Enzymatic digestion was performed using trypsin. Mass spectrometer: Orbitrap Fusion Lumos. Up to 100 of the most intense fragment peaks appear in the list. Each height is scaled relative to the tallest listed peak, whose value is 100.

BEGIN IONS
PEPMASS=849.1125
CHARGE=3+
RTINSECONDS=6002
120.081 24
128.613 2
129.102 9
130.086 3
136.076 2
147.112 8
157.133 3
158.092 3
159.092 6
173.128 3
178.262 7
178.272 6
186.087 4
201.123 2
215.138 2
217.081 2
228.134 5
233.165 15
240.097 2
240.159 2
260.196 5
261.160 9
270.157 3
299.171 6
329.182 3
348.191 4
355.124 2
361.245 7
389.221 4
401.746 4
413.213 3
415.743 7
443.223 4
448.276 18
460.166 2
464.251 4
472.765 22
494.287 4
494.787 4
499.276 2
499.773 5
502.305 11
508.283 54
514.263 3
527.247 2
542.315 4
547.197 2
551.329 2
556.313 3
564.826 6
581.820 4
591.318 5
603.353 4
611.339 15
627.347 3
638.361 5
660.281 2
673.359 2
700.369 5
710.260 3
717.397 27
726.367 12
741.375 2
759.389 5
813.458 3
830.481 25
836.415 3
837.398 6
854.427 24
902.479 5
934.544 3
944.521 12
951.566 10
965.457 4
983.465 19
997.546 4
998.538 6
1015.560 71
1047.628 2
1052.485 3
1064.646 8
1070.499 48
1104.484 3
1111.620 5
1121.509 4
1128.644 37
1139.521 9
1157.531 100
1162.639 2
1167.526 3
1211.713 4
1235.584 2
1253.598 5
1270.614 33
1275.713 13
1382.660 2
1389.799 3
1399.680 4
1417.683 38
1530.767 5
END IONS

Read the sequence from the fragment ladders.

Precursor record: m/z 849.1125 | charge 3+ | neutral mass 2544.316 Da.

From the C-terminus, the y series, with water plus one proton (19.018) as its origin:
y1 147.112: +128.094 = K
y2 260.196: +113.084 = L/I
y3 361.245: +101.049 = T
y4 448.276: +87.031 = S
y5 611.339: +163.063 = Y
y6 726.367: +115.028 = D
y7 854.427: +128.060 = Q
y8 983.465: +129.038 = E
y9 1070.499: +87.034 = S
y10 1157.531: +87.032 = S
y11 1270.614: +113.083 = L/I
y12 1417.683: +147.069 = F
y13 1530.767: +113.084 = L/I
Last y -> MH+ (whole peptide): 1014.56 = a gap that this step does not resolve

Reading the b ions from the N-terminus, with a proton (1.007) as the start:
b 389.221: +388.214 = a gap that this step does not resolve
b 502.305: +113.084 = L/I
b 603.353: +101.048 = T
b 717.397: +114.044 = N
b 830.481: +113.084 = L/I
b 944.521: +114.040 = N
b 1015.560: +71.039 = A
b 1128.644: +113.084 = L/I
b 1275.713: +147.069 = F

Sequence with mass gaps: <gap 388.214>LTNLNALFLSSEQDYSTLK. L = Leu or Ile.

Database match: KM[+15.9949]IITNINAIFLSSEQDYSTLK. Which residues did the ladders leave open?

388.214 = KM[+15.9949]I (calculated 388.214)
The whole peptide comes to 2544.315 Da, against 2544.316 measured.

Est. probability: 99%
What each peak is:
m/z 147.112: y1 +K
m/z 260.196: y2 +L
m/z 361.245: y3 +T
m/z 448.276: y4 +S
m/z 611.339: y5 +Y
m/z 726.367: y6 +D
m/z 854.427: y7 +Q
m/z 983.465: y8 +E
m/z 1070.499: y9 +S
m/z 1157.531: y10 +S
m/z 1270.614: y11 +L
m/z 1417.683: y12 +F
m/z 1530.767: y13 +I
m/z 389.221: b3 +KM[+15.9949]I
m/z 502.305: b4 +I
m/z 603.353: b5 +T
m/z 717.397: b6 +N
m/z 830.481: b7 +I
m/z 415.743: b7(2+)
m/z 944.521: b8 +N
m/z 472.765: b8(2+)
m/z 1015.560: b9 +A
m/z 508.283: b9(2+)
m/z 1128.644: b10 +I
m/z 564.826: b10(2+)
m/z 1275.713: b11 +F
m/z 638.361: b11(2+)
m/z 129.102: y1-H2O
m/z 130.086: y1-NH3
m/z 836.415: y7-H2O
m/z 837.398: y7-NH3
m/z 965.457: y8-H2O
m/z 1052.485: y9-H2O
m/z 1139.521: y10-H2O
m/z 1253.598: y11-NH3
m/z 1399.680: y12-H2O
m/z 700.369: b6-NH3
m/z 813.458: b7-NH3
m/z 464.251: b8-NH3(2+)
m/z 951.566: b9-CH4SO
m/z 997.546: b9-H2O
m/z 998.538: b9-NH3
m/z 499.276: b9-H2O(2+)
m/z 499.773: b9-NH3(2+)
m/z 1064.646: b10-CH4SO
m/z 1111.620: b10-NH3
m/z 556.313: b10-NH3(2+)
m/z 1211.713: b11-CH4SO
m/z 158.092: NA-CO internal
m/z 173.128: LS-CO internal
m/z 186.087: NA internal
m/z 201.123: LS internal
m/z 215.138: IT internal
m/z 217.081: SE internal
m/z 228.134: NI internal
m/z 233.165: IF-CO internal
m/z 261.160: IF internal
m/z 299.171: INA internal
m/z 329.182: ITN internal
m/z 348.191: FLS internal
m/z 413.213: NINA internal
m/z 443.223: TNIN internal
m/z 460.166: SEQD internal
m/z 120.081: imm(F)
m/z 136.076: imm(Y)